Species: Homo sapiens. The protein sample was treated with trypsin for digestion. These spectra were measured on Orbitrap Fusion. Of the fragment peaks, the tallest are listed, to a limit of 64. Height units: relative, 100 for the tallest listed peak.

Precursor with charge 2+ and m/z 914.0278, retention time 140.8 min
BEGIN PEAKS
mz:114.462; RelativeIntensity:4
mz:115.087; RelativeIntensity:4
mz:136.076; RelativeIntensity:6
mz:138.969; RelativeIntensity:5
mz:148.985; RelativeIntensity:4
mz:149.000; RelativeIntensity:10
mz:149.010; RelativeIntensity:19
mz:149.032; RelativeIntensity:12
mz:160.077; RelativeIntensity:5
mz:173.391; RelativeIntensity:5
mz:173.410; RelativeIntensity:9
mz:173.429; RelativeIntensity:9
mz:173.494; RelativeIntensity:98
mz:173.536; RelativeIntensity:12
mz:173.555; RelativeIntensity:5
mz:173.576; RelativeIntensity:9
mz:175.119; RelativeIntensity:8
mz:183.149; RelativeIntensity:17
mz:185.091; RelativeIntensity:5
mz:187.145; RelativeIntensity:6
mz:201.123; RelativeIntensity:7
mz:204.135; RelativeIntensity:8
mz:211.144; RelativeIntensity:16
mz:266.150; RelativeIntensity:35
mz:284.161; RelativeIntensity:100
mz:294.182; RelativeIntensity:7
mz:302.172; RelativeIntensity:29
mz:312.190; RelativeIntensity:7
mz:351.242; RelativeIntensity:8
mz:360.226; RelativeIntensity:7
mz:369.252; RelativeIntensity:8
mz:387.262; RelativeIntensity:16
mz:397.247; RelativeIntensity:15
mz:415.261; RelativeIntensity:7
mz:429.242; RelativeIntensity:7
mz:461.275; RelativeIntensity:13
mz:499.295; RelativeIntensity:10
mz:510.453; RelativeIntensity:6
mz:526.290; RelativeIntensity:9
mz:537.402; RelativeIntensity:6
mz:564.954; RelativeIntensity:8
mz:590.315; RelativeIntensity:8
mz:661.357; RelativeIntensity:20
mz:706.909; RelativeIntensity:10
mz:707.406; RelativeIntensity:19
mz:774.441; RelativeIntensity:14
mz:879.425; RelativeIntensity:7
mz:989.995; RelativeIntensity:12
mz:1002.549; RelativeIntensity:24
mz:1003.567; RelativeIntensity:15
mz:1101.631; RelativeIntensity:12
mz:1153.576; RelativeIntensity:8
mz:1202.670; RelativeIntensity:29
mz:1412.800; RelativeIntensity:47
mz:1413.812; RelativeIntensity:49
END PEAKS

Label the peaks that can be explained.
y2: 204.135
y4: 360.226
y5: 461.275
y6: 590.315
y7: 661.357
y8: 774.441
y10: 1002.549
y11: 1101.631
y12: 1202.670
y14: 1412.800
y14^2: 706.909
b2: 201.123
b3: 302.172
b4: 415.261
b3-H2O: 284.161
b4-H2O: 397.247
a4: 387.262
internal LP-CO: 183.149
internal LP: 211.144
internal PITVD: 526.290
y14 M+1: 1413.812

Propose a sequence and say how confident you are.
  LSTLPITVDILAETGVGK, 99%

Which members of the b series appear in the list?
b2, b3 and b4.

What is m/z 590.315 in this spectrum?
It is y6 at m/z 590.315: the last 6 residues (ETGVGK), charge 1+.

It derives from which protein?
Elongin-A (ELOA, Q14241), residues 33 to 50.